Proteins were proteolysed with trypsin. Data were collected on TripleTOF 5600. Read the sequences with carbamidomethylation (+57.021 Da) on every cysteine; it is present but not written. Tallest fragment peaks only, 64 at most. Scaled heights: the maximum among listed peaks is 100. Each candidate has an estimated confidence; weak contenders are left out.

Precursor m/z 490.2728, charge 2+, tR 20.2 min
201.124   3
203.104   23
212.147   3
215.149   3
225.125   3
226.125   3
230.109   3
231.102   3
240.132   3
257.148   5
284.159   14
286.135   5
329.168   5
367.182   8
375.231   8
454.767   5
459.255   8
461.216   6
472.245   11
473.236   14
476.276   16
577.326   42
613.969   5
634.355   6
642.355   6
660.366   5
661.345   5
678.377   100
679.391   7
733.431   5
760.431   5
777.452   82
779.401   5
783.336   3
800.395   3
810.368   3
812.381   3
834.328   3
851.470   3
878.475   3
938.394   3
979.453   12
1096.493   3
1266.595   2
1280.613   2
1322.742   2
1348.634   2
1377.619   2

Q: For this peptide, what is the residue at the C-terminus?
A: Residue: arginine (R).

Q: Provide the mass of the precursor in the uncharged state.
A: 978.531 Da, calculated as (m/z − 1.00728) × 2.

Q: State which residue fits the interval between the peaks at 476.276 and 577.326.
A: The match is threonine (T): gap 101.050, residue mass 101.048.

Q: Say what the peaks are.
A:
678.377 → y(6)
777.452 → y(7)
577.326 → y(5)
203.104 → b(2)
476.276 → y(4)
284.159 → b(3)-H2O
459.255 → y(4)-NH3
375.231 → y(3)
760.431 → y(7)-NH3
660.366 → y(6)-H2O
661.345 → y(6)-NH3
201.124 → internal TV

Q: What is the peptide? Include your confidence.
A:
  TTVTTTTVR - 0.99

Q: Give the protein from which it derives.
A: Type I keratin S8 (LOC110485899, A0A8C7VBD1), residues 417 to 425; the same sequence is also encoded elsewhere (other genes: 1).

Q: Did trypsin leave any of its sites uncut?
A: None were missed.